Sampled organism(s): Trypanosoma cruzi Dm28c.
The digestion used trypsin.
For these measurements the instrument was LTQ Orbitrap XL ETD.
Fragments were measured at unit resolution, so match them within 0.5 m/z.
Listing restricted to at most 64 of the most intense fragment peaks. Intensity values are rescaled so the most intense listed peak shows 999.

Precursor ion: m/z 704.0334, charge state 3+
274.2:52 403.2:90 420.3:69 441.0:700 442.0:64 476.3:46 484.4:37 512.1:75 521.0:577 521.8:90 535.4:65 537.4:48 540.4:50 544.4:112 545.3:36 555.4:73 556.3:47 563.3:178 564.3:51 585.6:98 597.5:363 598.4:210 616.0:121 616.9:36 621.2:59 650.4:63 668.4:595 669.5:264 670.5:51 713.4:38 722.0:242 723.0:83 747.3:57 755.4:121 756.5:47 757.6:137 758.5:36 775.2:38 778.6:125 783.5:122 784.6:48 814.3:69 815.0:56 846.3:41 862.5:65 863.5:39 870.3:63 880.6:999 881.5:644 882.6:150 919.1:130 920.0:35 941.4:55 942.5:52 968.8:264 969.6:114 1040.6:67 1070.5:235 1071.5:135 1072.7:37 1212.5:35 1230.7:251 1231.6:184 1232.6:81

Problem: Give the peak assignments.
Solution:
- 274.2: y2+
- 597.5: y5+
- 783.5: y7+
- 880.6: y8+
- 441.0: y8++
- 1040.6: y9+
- 521.0: y9++
- 585.6: y10++
- 778.6: y14++
- 484.4: b4+
- 555.4: b5+
- 755.4: b7+
- 941.4: b9+
- 1070.5: b10+
- 1230.7: b11+
- 616.0: b11++
- 757.6: b14++
- 919.1: b17++
- 968.8: b18++
- 668.4: b6+ or y6+
- 722.0: y13++ or b13++
- 756.5: b7+ M+1
- 784.6: y7+ M+1
- 881.5: y8+ M+1
- 1071.5: b10+ M+1
- 1231.6: b11+ M+1

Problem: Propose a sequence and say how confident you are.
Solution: ELLQALSDAEC[Carbamidomethyl]PDAPLLVR
Confidence: 99%

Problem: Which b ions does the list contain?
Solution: b4, b5, b7, b9, b10, b11, b14, b17 and b18.